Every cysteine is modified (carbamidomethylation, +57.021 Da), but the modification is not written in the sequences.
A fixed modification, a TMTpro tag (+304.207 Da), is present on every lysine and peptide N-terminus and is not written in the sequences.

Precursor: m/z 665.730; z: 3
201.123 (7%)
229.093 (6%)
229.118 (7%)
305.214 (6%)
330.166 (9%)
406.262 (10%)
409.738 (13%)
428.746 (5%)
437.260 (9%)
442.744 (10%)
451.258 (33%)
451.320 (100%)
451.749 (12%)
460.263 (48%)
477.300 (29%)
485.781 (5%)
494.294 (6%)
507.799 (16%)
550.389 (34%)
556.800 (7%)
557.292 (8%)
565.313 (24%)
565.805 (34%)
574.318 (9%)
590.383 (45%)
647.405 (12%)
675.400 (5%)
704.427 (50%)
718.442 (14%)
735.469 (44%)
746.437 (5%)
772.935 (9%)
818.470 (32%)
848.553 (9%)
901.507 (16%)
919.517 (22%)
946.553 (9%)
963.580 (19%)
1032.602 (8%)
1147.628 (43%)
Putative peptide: TALNNTLDLANVK (prob. 0.99)
Modifications: only the fixed ones
Elemental formula: C75[13C]14H153N19[15N]4O27
Intensity explained: 67%
Protein: WASH complex subunit 5 (Washc5, Q8C2E7)
Species: Mus musculus
Observed mass: 1994.168 Da
Residues whose order the peaks leave open: A10-N11
Peak identities:
y1 451.320
b4 704.427
b3 590.383
y4 735.469
b8 1147.628
y2 550.389
b5 818.470
b2 477.300
b6 919.517
y6 963.580
b6-H2O 901.507
y4-NH3 718.442
y3-NH3 647.405
b1 406.262
y5 848.553
y6-NH3 946.553
TLD internal 330.166
b7 1032.602
LD-CO internal 201.123
LD internal 229.118
NN internal 229.093
intact tag 305.214

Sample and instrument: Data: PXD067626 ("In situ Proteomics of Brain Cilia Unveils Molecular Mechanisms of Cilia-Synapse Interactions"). The sample was prepared from Mus musculus. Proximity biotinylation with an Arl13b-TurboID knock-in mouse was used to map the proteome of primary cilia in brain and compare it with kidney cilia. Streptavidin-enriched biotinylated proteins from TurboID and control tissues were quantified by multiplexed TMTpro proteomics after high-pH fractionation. Recorded for this sample: extract: streptavidin-enriched biotinylated proteins; fraction: fraction 8. The protease used was trypsin. Fragmentation technique: HCD.